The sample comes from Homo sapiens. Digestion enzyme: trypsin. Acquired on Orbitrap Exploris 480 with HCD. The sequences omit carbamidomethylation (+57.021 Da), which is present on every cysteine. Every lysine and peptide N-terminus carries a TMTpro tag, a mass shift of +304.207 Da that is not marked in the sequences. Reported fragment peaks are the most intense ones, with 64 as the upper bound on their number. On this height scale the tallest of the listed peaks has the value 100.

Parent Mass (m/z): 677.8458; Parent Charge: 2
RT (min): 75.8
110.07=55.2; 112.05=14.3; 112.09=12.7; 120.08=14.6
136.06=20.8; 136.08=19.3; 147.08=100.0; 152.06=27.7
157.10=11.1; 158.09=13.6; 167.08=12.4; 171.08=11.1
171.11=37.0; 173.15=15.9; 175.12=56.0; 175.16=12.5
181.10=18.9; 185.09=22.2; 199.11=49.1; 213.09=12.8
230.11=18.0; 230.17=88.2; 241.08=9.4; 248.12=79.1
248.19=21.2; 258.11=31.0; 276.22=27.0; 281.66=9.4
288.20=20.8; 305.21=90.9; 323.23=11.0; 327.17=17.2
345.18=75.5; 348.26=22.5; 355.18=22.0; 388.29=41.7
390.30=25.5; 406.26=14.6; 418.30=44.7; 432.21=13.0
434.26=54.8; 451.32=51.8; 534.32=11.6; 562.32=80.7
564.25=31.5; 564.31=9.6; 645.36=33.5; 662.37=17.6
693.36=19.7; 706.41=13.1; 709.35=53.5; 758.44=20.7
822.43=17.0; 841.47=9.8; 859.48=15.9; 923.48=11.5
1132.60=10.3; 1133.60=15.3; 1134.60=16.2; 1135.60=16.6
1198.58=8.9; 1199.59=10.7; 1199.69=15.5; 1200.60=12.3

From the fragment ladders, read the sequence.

The precursor, m/z 677.8458 with charge state 2+, has neutral mass 1353.677 Da.

We read the y series from the C-terminus, starting from water plus a proton (19.018):
y1 147.08: +128.06 = Q
y2 248.12: +101.04 = T
y3 345.18: +97.06 = P
y4 432.21: +87.03 = S
From the final y ion to the full peptide (MH+): 922.47 = a stretch of undetermined residues

b ladder from the N-terminus, baseline proton = 1.007:
b1 434.26: +433.25 = E with the terminal +304.21
b2 562.32: +128.06 = Q
b3 709.35: +147.03 = M(+15.99)
b4 822.43: +113.08 = L/I
b5 923.48: +101.05 = T

Peptide match EQM(ox)LTSPTQ; calc. mass 1353.677 Da. The steps do not tell L from I, so the letters chosen there are not shown by the ladders.

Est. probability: 0.99
Fragment ions:
- y1, 147.08
- cleaved tag, 305.21
- b2, 562.32
- y2, 248.12
- y3, 345.18
- b1, 434.26
- b3, 709.35
- b3-CH4SO, 645.36
- b4-CH4SO, 758.44
- y2-H2O, 230.11
- y3-H2O, 327.17
- b4, 822.43
- b5-CH4SO, 859.48
- a1, 406.26
- y4, 432.21
- a2, 534.32
- b5, 923.48